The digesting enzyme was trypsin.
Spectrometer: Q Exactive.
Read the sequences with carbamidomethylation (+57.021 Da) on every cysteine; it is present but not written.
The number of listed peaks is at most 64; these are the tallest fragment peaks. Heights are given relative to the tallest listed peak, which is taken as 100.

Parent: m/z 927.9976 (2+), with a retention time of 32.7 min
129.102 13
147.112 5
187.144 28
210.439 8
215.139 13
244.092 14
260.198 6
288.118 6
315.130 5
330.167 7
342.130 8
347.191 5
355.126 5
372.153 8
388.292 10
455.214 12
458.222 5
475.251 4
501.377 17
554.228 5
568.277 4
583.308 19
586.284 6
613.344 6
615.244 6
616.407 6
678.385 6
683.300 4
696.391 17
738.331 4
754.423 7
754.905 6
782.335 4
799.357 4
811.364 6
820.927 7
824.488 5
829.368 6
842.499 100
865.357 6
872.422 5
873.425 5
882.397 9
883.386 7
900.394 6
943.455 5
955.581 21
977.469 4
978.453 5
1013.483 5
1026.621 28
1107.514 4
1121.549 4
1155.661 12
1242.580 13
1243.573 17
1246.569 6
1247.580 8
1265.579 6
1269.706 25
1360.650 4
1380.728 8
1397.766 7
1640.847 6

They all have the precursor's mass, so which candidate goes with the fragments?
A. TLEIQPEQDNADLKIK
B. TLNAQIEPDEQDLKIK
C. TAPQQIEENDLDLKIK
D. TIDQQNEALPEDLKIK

Result: D, TIDQQNEALPEDLKIK. The number of matched b and y ions is 8 for A, 8 for B, 5 for C and 19 for D.

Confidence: 99%
Annotated peaks:
| m/z | ion |
|---|---|
| 842.499 | y7 |
| 1026.621 | y9 |
| 187.144 | a2 |
| 1269.706 | y11 |
| 955.581 | y8 |
| 583.308 | int PEDLK |
| 501.377 | y4 |
| 696.391 | int PEDLKI |
| 244.092 | int DQ |
| 129.102 | y1-18 |
| 215.139 | b2 |
| 1155.661 | y10 |
| 455.214 | int LPED |
| 388.292 | y3 |
| 882.397 | b8-18 |
| 1380.728 | y12-17 |
| 342.130 | int PED |
| 372.153 | int DQQ |
| 883.386 | b8-17 |
| 1397.766 | y12 |
| 330.167 | b3 |
| 820.927 | y14^2+ |
| 586.284 | b5 |
| 260.198 | y2 |
| 616.407 | y5 |
| 1640.847 | y14 |
| 754.905 | y13-17^2+ |
| 811.364 | b7-18 |
| 829.368 | b7 |
| 1013.483 | b9 |
| 458.222 | b4 |
| 147.112 | y1 |
| 824.488 | y7-18 |
| 315.130 | int NEA |
| 568.277 | b5-18 |
| 683.300 | b6-17 |